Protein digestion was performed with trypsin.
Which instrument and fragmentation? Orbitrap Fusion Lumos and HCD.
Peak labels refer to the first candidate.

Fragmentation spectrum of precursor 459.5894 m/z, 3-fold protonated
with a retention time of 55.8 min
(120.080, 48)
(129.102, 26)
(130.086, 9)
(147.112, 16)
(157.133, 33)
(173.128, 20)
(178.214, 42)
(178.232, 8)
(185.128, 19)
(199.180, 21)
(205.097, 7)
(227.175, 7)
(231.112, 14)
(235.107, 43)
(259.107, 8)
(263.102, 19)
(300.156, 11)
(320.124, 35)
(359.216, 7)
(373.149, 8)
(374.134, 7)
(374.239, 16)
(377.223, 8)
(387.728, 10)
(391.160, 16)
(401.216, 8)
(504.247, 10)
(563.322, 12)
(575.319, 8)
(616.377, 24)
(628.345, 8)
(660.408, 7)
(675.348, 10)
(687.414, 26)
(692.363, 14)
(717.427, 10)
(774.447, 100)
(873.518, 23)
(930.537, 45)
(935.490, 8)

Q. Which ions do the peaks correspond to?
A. 120.08 = imm F, 129.10 = y1-H2O, 130.09 = y1-NH3, 147.11 = y1, 157.13 = a2, 185.13 = b2, 205.10 = internal-FG, 235.11 = internal-DF-CO, 263.10 = internal-DF, 300.16 = b3, 320.12 = internal-DFG, 374.24 = y3, 387.73 = y6++, 391.16 = internal-ADFG, 401.22 = internal-SAK(+114.04), 504.25 = b5, 616.38 = y4, 687.41 = y5, 774.45 = y6, 873.52 = y7, 930.54 = y8

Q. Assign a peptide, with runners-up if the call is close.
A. LADFGVSAK(+114.04)NLK
Reliability: near certain, 99%
Other possibilities: none close

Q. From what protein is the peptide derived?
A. Serine/threonine-protein kinase 10 (STK10, O94804), residues 173 to 184.